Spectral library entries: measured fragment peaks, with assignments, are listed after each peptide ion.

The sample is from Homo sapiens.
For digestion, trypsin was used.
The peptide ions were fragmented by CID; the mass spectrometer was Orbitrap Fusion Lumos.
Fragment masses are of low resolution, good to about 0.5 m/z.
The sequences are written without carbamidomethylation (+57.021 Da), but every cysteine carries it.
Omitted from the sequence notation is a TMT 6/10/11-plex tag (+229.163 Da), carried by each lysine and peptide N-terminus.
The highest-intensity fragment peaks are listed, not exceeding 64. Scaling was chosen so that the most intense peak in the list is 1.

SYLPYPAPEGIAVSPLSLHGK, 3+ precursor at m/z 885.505
284.2 : 0.121; 376.3 : 0.134 <y1>; 433.4 : 0.361 <y2>; 434.3 : 0.148; 452.2 : 0.140 <a2>
468.4 : 0.114; 480.3 : 0.193 <b2>; 481.4 : 0.105; 491.2 : 0.389 <y7++>; 534.4 : 0.140 <y8++>
535.0 : 0.257; 565.4 : 0.145 <a3>; 570.3 : 0.513 <y3>; 571.4 : 0.233 <y3 iso1>; 593.3 : 0.596 <b3>
594.4 : 0.270 <b3 iso1>; 619.7 : 0.161 <y10++>; 636.5 : 0.185; 637.4 : 0.120; 653.1 : 0.177 <b10++>
683.5 : 0.133 <y4>; 704.8 : 0.103 <y12++>; 709.8 : 0.190 <b11++>; 710.5 : 0.129; 745.3 : 0.247 <b12++>
746.0 : 0.145; 770.6 : 0.180 <y5>; 771.5 : 0.130; 818.3 : 0.628; 825.6 : 0.102
838.3 : 0.103 <b14++>; 853.6 : 0.925; 854.5 : 0.893; 855.6 : 0.260; 901.9 : 0.217 <y16++>
902.6 : 0.104; 980.7 : 0.740 <y7>; 981.6 : 0.834; 982.7 : 0.294; 1021.6 : 0.833 <b7>
1022.6 : 1.000 <y18-H2O++>; 1023.6 : 0.385; 1032.1 : 0.297 <y18++>; 1032.7 : 0.628; 1067.7 : 0.655 <y8>
1068.7 : 0.727; 1069.7 : 0.250; 1111.9 : 0.135 <b19++>; 1112.7 : 0.302; 1140.9 : 0.141
1166.8 : 0.216 <y9>; 1167.7 : 0.279; 1168.7 : 0.142; 1237.8 : 0.189 <y10>; 1238.8 : 0.260
1239.9 : 0.113; 1249.8 : 0.118; 1305.7 : 0.171; 1418.8 : 0.140; 1489.8 : 0.137
1588.9 : 0.179; 1589.9 : 0.152; 1675.9 : 0.168; 1677.0 : 0.139
Confidence: firm